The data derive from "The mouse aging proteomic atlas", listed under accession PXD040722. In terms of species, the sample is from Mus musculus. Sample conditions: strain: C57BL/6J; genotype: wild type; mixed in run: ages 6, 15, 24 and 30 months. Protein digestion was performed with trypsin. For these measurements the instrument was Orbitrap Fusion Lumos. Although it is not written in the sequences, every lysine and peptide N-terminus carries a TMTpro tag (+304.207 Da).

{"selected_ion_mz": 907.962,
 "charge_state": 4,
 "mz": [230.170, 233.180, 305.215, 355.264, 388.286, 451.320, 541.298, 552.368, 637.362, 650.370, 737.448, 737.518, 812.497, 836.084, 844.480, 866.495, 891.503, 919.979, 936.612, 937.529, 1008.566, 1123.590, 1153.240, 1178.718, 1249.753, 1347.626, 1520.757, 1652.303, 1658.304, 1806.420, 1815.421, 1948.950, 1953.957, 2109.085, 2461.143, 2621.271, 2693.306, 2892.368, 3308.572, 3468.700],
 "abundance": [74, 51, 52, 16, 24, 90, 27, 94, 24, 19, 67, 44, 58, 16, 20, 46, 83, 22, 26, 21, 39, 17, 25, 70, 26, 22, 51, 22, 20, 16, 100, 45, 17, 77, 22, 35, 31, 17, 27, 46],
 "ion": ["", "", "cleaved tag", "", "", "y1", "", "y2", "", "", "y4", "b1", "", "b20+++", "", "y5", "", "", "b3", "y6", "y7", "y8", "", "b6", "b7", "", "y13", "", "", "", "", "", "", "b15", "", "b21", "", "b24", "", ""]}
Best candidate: KAQGGQASEEGADRN(+0.98)GGPGEDAAEGQTK - 0.45 / something unlisted - 0.55
Observed mass: 3627.819 Da